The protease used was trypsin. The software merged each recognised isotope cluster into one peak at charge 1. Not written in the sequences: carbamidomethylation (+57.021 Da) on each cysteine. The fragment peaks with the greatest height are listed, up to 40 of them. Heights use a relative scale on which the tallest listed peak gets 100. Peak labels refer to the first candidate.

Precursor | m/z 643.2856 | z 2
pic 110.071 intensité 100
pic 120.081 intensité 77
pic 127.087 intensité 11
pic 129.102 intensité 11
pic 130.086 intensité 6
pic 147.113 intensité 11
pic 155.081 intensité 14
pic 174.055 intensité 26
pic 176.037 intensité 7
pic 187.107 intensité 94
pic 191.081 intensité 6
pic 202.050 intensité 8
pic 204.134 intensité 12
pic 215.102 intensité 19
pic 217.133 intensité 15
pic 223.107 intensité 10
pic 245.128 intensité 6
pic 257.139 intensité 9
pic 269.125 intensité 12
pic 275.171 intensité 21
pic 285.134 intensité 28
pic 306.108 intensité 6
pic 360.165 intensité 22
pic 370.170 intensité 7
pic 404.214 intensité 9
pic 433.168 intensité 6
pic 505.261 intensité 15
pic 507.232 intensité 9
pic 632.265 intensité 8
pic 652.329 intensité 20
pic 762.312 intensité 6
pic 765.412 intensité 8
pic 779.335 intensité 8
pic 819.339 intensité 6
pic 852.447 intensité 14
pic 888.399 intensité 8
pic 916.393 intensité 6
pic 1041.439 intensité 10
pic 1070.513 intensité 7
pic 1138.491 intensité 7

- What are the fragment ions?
  223.107 y2, 360.165 y3, 507.232 y4, 1041.439 y9, 1138.491 y10, 245.128 b2, 779.335 b7, 762.312 b7-NH3, 217.133 a2, 269.125 int. PGN, 370.170 int. PGNT, 632.265 int. PGNTFD, 110.071 imm H, 120.081 imm F

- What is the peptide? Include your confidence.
  FPGNTFDFHFG (very strong)

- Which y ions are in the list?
  y2, y3, y4, y9 and y10.

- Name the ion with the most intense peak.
  The peak at m/z 110.071 is the ion imm H, which here means the immonium ion of histidine.

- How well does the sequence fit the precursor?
  Calculation gives m/z 643.2855, hence an error of +0.2 ppm.